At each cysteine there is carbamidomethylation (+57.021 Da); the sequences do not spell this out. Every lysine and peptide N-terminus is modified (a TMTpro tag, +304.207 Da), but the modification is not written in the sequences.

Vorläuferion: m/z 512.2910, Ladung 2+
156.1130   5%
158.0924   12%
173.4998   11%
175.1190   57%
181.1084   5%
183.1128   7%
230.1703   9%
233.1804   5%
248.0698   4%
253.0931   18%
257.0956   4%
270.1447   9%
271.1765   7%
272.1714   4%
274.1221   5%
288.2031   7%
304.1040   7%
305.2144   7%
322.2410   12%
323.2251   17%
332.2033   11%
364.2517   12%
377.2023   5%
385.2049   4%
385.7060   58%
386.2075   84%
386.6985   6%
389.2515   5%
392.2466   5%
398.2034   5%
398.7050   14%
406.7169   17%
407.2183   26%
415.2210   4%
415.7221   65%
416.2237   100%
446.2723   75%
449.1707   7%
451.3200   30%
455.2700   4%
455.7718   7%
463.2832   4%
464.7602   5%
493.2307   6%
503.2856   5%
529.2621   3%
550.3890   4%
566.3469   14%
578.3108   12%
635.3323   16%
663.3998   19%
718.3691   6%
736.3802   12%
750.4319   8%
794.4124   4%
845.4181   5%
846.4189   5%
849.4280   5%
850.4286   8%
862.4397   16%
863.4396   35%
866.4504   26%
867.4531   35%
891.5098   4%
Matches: {"SEGGTIR": 0.50, "SEGGTLR": 0.50}
The sequence fits with Ile and with Leu.
Measured neutral mass: 1022.567 Da
Explained peaks under the best match: y4 at 446.2723, y1 at 175.1190, b4 at 635.3323, b5 at 736.3802, b3 at 578.3108, a1 at 364.2517, y1-NH3 at 158.0924, cleaved tag at 305.2144, y2 at 288.2031, y2-NH3 at 271.1765, b5-H2O at 718.3691, b1 at 392.2466, y3 at 389.2515

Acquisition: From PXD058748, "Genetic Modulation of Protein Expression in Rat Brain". Taxon: Rattus norvegicus. The sample: material: whole brain. The peptides come from proteins digested with trypsin. Fragmentation was carried out by HCD, with Orbitrap Fusion as the instrument.